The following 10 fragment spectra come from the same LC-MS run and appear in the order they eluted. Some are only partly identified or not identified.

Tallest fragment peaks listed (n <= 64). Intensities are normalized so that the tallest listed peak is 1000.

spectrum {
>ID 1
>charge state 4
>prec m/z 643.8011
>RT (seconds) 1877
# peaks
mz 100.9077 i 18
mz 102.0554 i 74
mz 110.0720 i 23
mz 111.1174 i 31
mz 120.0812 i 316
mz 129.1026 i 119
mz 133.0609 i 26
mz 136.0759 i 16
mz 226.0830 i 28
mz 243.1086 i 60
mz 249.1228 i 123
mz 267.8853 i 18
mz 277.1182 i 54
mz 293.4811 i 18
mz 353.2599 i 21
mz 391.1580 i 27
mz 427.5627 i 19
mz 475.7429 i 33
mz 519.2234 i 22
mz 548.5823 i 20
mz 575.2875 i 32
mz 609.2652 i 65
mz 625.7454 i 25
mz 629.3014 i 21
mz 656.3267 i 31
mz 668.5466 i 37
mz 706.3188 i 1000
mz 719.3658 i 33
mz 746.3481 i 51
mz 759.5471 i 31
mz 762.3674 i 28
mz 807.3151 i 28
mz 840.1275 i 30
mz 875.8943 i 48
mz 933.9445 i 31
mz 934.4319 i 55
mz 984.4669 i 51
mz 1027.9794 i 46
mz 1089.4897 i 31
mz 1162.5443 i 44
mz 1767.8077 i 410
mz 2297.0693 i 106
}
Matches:
1) FENQSPDAKHRDAAAEVPSRDTM 0.90
Mass error: -0.7 ppm
Cleavages seen: 8 of 22
Measured neutral mass: 2571.175 Da
Explained peaks: imm. E (102.0554), imm. H (110.0720), imm. F (120.0812), NQ internal (243.1086), a2+ (249.1228), b2+ (277.1182), b3+ (391.1580), b4+ (519.2234), y5+ (609.2652), y18+++ (656.3267), y6+ (706.3188), b16-NH3++ (875.8943), b17++ (933.9445), y8+ (934.4319), b16+ (1767.8077)

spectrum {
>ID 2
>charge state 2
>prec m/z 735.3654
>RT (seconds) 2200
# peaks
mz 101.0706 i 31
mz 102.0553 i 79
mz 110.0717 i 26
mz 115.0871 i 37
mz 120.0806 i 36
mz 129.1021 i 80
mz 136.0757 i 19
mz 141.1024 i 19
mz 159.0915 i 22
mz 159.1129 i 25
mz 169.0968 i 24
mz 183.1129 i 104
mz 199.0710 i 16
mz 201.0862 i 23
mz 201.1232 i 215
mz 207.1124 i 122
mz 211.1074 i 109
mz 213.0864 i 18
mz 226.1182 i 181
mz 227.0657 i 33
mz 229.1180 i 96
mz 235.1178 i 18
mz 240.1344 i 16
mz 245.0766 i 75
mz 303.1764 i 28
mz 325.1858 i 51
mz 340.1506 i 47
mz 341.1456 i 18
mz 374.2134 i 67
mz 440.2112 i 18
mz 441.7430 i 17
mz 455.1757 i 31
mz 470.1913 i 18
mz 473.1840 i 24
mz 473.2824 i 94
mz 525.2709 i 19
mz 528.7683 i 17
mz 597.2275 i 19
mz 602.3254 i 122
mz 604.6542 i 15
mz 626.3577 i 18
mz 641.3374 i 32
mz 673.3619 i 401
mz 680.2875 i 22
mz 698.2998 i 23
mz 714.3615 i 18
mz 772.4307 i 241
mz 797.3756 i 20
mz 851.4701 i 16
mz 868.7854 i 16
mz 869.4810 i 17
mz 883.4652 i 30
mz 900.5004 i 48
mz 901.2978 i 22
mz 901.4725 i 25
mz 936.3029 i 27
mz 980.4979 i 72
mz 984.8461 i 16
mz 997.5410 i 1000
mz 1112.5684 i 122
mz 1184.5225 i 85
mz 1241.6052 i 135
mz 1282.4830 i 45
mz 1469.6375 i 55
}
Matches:
1) DLEPNEVRLEQQ 0.75
2) DLEPNEVLREQQ 0.15
These differ by one swap of neighbours.
Measured neutral mass: 1468.716 Da
Explained peaks, taking the likeliest candidate: imm. Q (101.0706), imm. E (102.0553), a2+ (201.1232), b2-H2O+ (211.1074), b2+ (229.1180), b3-H2O+ (340.1506), EPN internal (341.1456), PNEV internal (440.2112), EPNE internal (470.1913), b9-NH3++ (525.2709), y5+ (673.3619), b6-H2O+ (680.2875), b6+ (698.2998), y6+ (772.4307), y7-H2O+ (883.4652), y7+ (901.4725), y9+ (1112.5684), y10+ (1241.6052)

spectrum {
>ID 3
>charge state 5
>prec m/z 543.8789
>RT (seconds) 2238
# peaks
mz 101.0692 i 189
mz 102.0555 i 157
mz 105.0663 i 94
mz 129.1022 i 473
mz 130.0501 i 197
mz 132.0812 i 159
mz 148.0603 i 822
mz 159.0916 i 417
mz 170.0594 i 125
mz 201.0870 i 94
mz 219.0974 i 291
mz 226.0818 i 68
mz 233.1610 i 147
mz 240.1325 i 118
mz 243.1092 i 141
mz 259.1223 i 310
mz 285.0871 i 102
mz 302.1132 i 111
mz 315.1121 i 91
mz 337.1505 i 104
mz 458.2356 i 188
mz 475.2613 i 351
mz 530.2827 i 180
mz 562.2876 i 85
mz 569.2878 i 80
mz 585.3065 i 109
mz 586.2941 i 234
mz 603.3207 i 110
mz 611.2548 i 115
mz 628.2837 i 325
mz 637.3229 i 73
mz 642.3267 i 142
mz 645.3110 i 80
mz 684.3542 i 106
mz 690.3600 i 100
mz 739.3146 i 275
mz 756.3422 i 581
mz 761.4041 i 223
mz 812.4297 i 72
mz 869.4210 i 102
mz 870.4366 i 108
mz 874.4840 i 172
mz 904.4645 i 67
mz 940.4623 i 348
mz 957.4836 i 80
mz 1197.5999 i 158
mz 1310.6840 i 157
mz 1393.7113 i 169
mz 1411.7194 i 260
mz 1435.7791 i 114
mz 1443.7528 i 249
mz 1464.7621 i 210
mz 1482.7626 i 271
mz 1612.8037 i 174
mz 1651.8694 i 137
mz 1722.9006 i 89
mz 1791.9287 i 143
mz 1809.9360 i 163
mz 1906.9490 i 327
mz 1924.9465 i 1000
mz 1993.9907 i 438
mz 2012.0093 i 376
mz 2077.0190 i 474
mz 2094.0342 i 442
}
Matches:
1) WDMKLRHLGLGKTDASDSTQNQKS-[Amidated] 0.90
Mass error: +0.8 ppm
Cleavages seen: 11 of 23
Measured neutral mass: 2714.358 Da
Explained peaks: imm. Q (101.0692), y1+ (105.0663), imm. W (159.0916), y2+ (233.1610), b2+ (302.1132), y4-NH3+ (458.2356), y4+ (475.2613), y5-H2O+ (585.3065), y5-NH3+ (586.2941), y5+ (603.3207), b17+++ (642.3267), b6-H2O+ (812.4297), b12+ (1435.7791), b14+ (1651.8694), b15+ (1722.9006), b16-H2O+ (1791.9287), b16+ (1809.9360), b17-H2O+ (1906.9490), b17+ (1924.9465), b18-H2O+ (1993.9907), b18+ (2012.0093)

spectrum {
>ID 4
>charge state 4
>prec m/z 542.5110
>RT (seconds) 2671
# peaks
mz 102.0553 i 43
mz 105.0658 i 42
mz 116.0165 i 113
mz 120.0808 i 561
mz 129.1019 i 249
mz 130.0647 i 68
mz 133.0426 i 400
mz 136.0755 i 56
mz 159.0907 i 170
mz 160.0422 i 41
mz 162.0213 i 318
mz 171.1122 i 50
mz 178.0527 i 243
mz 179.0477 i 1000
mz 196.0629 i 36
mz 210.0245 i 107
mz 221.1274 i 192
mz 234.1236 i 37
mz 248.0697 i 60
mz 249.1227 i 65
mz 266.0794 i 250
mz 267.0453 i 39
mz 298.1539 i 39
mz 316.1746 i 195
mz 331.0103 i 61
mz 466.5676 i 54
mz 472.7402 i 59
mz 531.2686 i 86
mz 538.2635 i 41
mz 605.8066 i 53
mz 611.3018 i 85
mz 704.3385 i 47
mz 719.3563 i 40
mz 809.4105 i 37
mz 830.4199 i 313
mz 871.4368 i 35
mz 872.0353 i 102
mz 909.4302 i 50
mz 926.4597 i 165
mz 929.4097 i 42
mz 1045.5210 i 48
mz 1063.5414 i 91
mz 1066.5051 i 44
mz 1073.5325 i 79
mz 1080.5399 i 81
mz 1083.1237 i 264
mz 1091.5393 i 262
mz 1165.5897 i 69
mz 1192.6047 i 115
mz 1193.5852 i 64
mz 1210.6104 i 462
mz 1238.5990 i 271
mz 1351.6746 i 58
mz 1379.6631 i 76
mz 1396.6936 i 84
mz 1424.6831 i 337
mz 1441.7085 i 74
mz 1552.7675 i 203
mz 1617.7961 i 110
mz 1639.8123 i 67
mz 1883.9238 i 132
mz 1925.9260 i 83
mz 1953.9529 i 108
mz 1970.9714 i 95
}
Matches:
1) ERKAGC[Carbamidomethyl]KNFFWKTFTSC[Carbamidomethyl] 0.99
Mass error: +0.5 ppm
Cleavages seen: 8 of 16
Measured neutral mass: 2166.015 Da
Explained peaks: a1+ (102.0553), imm. F (120.0808), imm. C(cam) (133.0426), imm. W (159.0907), y1+ (179.0477), TF-CO internal (221.1274), y2-H2O+ (248.0697), TF internal (249.1227), y2+ (266.0794), b8++ (472.7402), p-NH3++++ (538.2635), b10-NH3++ (611.3018), b11-NH3++ (704.3385), b7+ (830.4199), b8-H2O+ (926.4597), y7+ (929.4097), a9+ (1063.5414), b9-H2O+ (1073.5325), b9+ (1091.5393), a10+ (1210.6104), b10+ (1238.5990), a11+ (1396.6936), b11+ (1424.6831), b12+ (1552.7675), b15-H2O+ (1883.9238), b16-H2O+ (1970.9714)

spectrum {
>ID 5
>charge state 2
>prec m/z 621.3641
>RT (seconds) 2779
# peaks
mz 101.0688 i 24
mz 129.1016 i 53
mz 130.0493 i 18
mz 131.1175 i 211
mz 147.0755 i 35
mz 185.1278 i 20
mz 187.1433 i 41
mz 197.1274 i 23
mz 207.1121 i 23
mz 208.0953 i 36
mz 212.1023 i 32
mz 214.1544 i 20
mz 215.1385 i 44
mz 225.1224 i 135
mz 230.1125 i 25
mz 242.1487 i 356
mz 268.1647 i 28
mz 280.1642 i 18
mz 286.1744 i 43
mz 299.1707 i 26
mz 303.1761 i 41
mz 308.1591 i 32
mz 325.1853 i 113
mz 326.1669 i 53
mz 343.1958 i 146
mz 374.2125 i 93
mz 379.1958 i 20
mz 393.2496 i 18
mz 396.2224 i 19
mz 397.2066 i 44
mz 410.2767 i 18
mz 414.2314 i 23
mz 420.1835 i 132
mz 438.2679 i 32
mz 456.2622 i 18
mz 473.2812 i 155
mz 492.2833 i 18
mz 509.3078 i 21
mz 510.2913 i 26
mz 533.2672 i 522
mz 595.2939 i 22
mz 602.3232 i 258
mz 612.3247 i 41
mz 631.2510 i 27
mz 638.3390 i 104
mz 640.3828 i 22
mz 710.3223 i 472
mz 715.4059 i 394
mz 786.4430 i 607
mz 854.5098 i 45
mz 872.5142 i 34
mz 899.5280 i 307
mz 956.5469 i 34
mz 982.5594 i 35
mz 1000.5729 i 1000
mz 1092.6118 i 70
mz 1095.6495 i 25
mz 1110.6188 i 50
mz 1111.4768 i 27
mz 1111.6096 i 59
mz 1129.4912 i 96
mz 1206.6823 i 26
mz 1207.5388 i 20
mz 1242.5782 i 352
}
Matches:
1) LQTLALEVARQ 0.99
Mass error: -0.2 ppm
Cleavages seen: 9 of 10
Measured neutral mass: 1240.714 Da
Explained peaks: imm. Q (101.0688), y1-NH3+ (130.0493), y1+ (147.0755), LA internal (185.1278), TL-CO internal (187.1433), TL-H2O internal (197.1274), QT-H2O internal (212.1023), a2+ (214.1544), TL internal (215.1385), b2-NH3+ (225.1224), QT internal (230.1125), b2+ (242.1487), TLA-H2O internal (268.1647), TLA internal (286.1744), y2+ (303.1761), b3-H2O+ (325.1853), b3-NH3+ (326.1669), b3+ (343.1958), y3+ (374.2125), QTLA internal (414.2314), b4-H2O+ (438.2679), y4+ (473.2812), b5-H2O+ (509.3078), b5-NH3+ (510.2913), y5+ (602.3232), y6+ (715.4059), y7+ (786.4430), y8+ (899.5280), y9-H2O+ (982.5594), y9+ (1000.5729), b10+ (1095.6495), y10-H2O+ (1110.6188), y10-NH3+ (1111.6096)

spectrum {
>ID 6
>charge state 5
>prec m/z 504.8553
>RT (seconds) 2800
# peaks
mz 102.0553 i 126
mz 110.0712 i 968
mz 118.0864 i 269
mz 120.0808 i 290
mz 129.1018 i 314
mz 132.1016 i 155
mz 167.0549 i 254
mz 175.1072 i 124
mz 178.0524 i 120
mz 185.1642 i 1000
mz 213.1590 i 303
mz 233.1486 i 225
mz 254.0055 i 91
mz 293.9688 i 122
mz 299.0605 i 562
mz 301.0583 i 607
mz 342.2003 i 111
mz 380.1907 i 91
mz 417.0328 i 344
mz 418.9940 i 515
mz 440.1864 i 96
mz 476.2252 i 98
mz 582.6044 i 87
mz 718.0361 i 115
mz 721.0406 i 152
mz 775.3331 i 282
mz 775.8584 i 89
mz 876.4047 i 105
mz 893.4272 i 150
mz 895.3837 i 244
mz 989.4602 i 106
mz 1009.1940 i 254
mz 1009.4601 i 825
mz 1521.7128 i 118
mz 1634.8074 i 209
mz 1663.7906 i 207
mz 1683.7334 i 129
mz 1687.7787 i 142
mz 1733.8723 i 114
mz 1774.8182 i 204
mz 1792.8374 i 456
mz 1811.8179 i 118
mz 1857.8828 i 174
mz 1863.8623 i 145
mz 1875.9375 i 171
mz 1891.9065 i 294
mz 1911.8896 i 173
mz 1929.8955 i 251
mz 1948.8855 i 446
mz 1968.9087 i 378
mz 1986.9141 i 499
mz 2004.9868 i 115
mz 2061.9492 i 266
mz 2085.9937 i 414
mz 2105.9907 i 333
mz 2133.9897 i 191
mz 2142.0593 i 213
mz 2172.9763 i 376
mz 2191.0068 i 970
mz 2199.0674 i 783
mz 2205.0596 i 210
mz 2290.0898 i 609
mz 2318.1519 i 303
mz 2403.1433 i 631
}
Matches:
1) LVELHKDGEEEARQVAAEHGFGV 0.90
Mass error: -0.1 ppm
Cleavages seen: 10 of 22
Measured neutral mass: 2519.240 Da
Explained peaks: imm. E (102.0553), imm. H (110.0712), y1+ (118.0864), imm. F (120.0808), y2+ (175.1072), a2+ (185.1642), b2+ (213.1590), b3+ (342.2003), ELH internal (380.1907), b14+ (1634.8074), b15+ (1733.8723), b17+ (1875.9375), y18-NH3+ (1911.8896), b18+ (2004.9868), b19+ (2142.0593), b20+ (2199.0674), y21-H2O+ (2290.0898), b22+ (2403.1433)

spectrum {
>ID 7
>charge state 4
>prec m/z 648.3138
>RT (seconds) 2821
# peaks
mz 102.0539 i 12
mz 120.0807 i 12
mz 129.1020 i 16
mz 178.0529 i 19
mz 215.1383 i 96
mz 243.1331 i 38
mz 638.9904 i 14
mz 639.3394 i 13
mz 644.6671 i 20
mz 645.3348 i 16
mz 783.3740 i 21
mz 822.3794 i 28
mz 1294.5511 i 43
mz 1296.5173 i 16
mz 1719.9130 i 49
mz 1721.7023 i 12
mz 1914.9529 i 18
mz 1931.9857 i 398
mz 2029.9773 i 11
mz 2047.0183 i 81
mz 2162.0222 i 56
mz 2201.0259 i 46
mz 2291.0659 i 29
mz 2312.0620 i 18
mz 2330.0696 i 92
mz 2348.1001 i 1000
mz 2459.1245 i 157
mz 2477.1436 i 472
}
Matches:
1) LEGEDDPDRSMKLSFRTRAYGF 0.90
Mass error: -0.8 ppm
Cleavages seen: 7 of 21
Measured neutral mass: 2589.226 Da
Explained peaks: imm. E (102.0539), imm. F (120.0807), a2+ (215.1383), b2+ (243.1331), y16+++ (644.6671), y20+++ (783.3740), y14+ (1719.9130), y16-NH3+ (1914.9529), y16+ (1931.9857), y17-NH3+ (2029.9773), y17+ (2047.0183), y18+ (2162.0222), y19+ (2291.0659), y20-H2O+ (2330.0696), y20+ (2348.1001), y21-H2O+ (2459.1245), y21+ (2477.1436)

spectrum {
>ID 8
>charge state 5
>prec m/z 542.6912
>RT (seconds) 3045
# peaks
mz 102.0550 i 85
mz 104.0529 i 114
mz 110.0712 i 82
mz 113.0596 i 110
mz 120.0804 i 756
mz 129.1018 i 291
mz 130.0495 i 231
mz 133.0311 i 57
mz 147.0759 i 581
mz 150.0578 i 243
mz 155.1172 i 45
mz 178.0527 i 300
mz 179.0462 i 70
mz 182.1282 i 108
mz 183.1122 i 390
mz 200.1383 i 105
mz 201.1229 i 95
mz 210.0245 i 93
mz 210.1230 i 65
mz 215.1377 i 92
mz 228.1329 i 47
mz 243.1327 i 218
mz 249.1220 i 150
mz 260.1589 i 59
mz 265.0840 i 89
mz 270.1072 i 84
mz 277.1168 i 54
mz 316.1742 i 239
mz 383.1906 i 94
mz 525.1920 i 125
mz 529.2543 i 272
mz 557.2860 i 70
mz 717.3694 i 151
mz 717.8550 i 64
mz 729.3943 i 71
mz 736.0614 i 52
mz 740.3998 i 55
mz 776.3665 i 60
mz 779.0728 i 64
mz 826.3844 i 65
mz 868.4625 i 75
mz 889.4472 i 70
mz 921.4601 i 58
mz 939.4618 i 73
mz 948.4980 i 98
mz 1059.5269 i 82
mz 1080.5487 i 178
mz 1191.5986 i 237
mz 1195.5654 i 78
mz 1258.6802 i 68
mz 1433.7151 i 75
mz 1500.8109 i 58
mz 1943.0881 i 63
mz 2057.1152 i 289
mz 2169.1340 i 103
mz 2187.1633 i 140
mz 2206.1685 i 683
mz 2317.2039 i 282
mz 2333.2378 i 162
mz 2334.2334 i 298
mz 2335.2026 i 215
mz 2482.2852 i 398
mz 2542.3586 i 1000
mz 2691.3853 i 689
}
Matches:
1) QVFEGQNRIHLEIKQLNRQLDM 0.90
Mass error: +0.6 ppm
Cleavages seen: 9 of 21
Measured neutral mass: 2708.420 Da
Explained peaks: imm. E (102.0550), imm. M (104.0529), imm. H (110.0712), imm. F (120.0804), y1+ (150.0578), a2+ (200.1383), b2-H2O+ (210.1230), LE-CO internal (215.1377), b2+ (228.1329), LE internal (243.1327), FE-CO internal (249.1220), y2+ (265.0840), FE internal (277.1168), b12-H2O++ (717.3694), b12-NH3++ (717.8550), y18+++ (736.0614), y6+ (776.3665), y19+++ (779.0728), y7+ (889.4472), b10-H2O+ (1191.5986), y10+ (1258.6802), b12-H2O+ (1433.7151), y12+ (1500.8109), b18-NH3+ (2187.1633), y18+ (2206.1685), y19-H2O+ (2317.2039), y19+ (2335.2026), y20+ (2482.2852), b21-H2O+ (2542.3586)

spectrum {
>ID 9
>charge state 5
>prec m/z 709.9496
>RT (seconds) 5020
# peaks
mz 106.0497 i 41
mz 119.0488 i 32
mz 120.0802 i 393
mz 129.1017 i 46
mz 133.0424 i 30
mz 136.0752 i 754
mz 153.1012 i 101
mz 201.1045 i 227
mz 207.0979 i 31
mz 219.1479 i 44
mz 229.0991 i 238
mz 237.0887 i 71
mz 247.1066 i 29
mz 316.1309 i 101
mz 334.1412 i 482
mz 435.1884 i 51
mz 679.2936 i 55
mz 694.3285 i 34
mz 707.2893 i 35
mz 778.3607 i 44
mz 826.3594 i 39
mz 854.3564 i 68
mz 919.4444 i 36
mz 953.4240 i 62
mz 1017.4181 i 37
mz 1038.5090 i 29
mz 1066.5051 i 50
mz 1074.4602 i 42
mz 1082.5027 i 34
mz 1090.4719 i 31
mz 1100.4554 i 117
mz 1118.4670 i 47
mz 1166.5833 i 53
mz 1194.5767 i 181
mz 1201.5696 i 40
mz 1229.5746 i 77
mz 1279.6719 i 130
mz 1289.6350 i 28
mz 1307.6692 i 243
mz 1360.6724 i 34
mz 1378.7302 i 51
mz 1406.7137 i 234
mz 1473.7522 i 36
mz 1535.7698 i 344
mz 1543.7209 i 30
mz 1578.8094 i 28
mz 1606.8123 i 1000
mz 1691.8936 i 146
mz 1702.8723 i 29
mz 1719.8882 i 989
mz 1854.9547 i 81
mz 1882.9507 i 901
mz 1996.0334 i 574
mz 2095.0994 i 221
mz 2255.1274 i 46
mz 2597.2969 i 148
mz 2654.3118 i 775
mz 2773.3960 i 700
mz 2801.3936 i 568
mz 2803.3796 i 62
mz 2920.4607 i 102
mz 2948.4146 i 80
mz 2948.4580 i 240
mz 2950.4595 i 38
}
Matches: unassigned
Measured neutral mass: 3544.712 Da

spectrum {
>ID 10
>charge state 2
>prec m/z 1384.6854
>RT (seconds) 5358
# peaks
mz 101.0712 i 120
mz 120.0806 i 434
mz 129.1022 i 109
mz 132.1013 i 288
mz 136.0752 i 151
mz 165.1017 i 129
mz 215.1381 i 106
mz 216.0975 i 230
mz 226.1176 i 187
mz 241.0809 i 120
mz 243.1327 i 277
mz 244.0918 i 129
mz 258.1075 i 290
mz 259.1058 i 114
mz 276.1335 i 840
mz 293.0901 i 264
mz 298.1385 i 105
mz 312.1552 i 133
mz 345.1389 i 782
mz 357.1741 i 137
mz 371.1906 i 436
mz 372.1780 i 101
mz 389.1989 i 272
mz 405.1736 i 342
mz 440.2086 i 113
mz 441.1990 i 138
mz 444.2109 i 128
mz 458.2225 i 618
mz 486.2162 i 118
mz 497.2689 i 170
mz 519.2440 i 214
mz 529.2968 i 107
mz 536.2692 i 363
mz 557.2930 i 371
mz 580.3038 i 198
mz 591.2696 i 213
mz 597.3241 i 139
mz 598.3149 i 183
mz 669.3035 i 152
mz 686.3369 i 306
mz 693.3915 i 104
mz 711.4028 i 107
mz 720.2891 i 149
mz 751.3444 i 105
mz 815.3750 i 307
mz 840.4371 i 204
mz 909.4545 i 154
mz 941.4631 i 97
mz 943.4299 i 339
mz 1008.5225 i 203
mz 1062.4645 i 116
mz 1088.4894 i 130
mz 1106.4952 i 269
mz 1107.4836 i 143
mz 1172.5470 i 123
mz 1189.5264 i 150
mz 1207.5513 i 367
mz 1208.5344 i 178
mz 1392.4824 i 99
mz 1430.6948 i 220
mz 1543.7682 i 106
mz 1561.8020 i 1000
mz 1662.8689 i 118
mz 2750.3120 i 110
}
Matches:
1) TNEIVEEQYTPQSLATLESVFQEL 0.99
Mass error: +4.4 ppm
Cleavages seen: 12 of 23
Measured neutral mass: 2767.356 Da
Explained peaks: imm. Q (101.0712), imm. F (120.0806), y1+ (132.1013), imm. Y (136.0752), TL internal (215.1381), b2+ (216.0975), PQ internal (226.1176), y2-H2O+ (243.1327), NE internal (244.0918), EQ internal (258.1075), FQ internal (276.1335), b3+ (345.1389), NEI internal (357.1741), y3-H2O+ (371.1906), y3-NH3+ (372.1780), y3+ (389.1989), FQE internal (405.1736), b4-H2O+ (440.2086), b4-NH3+ (441.1990), b4+ (458.2225), VEEQ internal (486.2162), PQSLA internal (497.2689), y4-NH3+ (519.2440), a5+ (529.2968), y4+ (536.2692), b5+ (557.2930), PQSLAT internal (598.3149), b6-NH3+ (669.3035), b6+ (686.3369), b7+ (815.3750), b8+ (943.4299), b9-H2O+ (1088.4894), b9+ (1106.4952), b10-H2O+ (1189.5264), b10+ (1207.5513), y14+ (1561.8020), y15+ (1662.8689)

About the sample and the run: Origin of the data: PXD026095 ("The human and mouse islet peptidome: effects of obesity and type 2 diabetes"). Organisms in this study: Homo sapiens and Mus musculus. The analysis was done without digesting the sample with a protease. Acquisition instrument: Q Exactive.